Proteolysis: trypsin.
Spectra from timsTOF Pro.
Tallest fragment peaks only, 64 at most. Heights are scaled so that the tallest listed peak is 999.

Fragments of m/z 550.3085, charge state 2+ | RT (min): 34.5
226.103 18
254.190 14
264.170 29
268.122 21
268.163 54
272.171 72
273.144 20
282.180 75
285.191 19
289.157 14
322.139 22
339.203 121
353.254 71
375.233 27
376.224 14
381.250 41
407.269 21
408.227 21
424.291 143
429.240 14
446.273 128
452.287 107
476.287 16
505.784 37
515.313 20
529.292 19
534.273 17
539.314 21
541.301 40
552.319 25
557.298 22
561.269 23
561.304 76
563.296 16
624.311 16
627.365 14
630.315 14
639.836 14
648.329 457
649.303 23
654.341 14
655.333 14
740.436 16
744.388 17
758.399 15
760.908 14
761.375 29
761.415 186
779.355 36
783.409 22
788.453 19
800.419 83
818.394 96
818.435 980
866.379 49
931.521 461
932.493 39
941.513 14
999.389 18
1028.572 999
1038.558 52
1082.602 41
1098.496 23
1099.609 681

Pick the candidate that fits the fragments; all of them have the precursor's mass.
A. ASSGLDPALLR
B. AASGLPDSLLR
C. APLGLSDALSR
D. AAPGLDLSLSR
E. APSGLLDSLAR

Option C, APLGLSDALSR. Ion matches (b and y): 2 for A, 1 for B, 13 for C, 2 for D and 6 for E.

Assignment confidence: high, 99%
Labelled peaks: 254.190 is a3; 264.170 is b3-H2O; 268.163 is int PLG; 282.180 is b3; 339.203 is b4; 375.233 is y3; 381.250 is int PLGL; 424.291 is a5; 429.240 is y4-NH3; 446.273 is y4; 452.287 is b5; 505.784 is y10-H2O++; 539.314 is b6; 541.301 is precursor-H2O++; 561.304 is y5; 630.315 is y6-H2O; 648.329 is y6; 654.341 is b7; 744.388 is y7-NH3; 761.415 is y7; 800.419 is y8-H2O; 818.435 is y8; 931.521 is y9; 1028.572 is y10; 1099.609 is precursor